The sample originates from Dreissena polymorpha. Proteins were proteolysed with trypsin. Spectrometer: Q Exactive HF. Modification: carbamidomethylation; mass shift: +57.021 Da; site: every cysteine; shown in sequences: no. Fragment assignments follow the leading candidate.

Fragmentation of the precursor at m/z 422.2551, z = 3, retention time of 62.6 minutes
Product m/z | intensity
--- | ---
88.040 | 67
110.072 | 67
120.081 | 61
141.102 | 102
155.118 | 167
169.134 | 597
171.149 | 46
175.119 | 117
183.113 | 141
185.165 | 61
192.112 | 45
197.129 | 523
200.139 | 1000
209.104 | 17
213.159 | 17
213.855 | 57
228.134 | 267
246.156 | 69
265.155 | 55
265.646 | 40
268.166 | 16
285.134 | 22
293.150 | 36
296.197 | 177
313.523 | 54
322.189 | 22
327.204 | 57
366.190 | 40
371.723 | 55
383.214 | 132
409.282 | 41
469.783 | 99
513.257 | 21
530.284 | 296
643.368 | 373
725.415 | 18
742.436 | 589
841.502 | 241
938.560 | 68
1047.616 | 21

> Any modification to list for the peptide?
Nope.

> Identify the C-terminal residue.
R, arginine.

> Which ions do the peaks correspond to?
y1 (175.12) | y2 (246.16) | y3 (383.21) | y3++ (192.11) | y4 (530.28) | y4++ (265.65) | y5 (643.37) | y5++ (322.19) | y6 (742.44) | y6++ (371.72) | y7 (841.50) | y8 (938.56) | y8++ (469.78) | y8+++ (313.52) | b2 (228.13) | b3 (327.20) | y3-NH3 (366.19) | y4-NH3 (513.26) | y6-NH3 (725.42) | a2 (200.14) | VP-CO internal (169.13) | IV-CO internal (185.17) | VP internal (197.13) | HA internal (209.10) | IV internal (213.16) | FH internal (285.13) | VPV internal (296.20) | IVPV internal (409.28) | H immonium (110.07) | F immonium (120.08)

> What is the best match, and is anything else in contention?
NIVPVVLFHAR - 99%